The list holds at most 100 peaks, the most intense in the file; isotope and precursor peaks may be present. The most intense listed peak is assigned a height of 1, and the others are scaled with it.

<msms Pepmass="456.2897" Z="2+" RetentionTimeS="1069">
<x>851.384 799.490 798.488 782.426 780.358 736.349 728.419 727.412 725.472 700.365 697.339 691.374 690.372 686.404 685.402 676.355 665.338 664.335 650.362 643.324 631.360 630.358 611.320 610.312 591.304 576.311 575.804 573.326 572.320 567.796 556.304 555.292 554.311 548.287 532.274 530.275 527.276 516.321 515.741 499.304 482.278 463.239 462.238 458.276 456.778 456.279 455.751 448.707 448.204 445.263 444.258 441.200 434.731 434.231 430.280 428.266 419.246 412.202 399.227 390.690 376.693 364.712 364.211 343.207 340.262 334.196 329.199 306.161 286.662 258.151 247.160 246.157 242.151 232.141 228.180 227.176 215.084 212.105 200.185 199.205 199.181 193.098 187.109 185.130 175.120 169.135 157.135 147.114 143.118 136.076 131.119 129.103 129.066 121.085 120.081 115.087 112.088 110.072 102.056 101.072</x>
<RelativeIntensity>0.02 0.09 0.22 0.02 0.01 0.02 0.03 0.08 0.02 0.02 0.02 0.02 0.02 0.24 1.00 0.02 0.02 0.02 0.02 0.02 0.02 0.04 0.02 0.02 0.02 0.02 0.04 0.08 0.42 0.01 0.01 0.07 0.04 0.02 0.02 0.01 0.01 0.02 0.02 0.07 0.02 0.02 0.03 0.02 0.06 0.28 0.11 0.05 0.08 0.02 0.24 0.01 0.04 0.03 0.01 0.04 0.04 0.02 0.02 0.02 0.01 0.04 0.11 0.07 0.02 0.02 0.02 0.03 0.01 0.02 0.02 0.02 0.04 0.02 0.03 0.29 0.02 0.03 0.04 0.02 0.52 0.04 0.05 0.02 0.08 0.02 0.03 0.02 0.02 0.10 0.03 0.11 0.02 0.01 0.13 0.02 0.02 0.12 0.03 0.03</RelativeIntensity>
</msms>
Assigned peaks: immonium Q (101.072), immonium R-17 (112.088), y2 (187.109), a2 (199.181), a2 isotope (200.185), b2 (227.176), b2 isotope (228.180), int LQ (242.151), y5^2 (286.662), y6-18^2 (334.196), b3 (340.262), y3 (343.207), y4 (444.258), y4 isotope (445.263), int LQTR (499.304), y5-18 (554.311), y5-17 (555.292), y5 (572.320), y5 isotope (573.326), y6 (685.402), y6 isotope (686.404), b6 (725.472), y7 (798.488), y7 isotope (799.490)
First choice: ILLQTRPA, probability 99%
Monoisotopic mass: 910.5600 Da
Mass error: +5.3 ppm
Neutral mass: 910.565 Da
Cleavage: one end was not made by the enzyme

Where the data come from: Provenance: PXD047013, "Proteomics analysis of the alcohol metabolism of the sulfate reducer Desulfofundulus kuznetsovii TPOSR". Taxon: Desulfofundulus sp. TPOSR. Sample details: strain: TPOSR (DSM 110707); genome: GCF_011393055.1; material: cells; treatment: lactate (20 mM) as electron donor; time: mid-exponential phase. enzyme=trypsin. Acquired on Orbitrap Exploris 480 with HCD.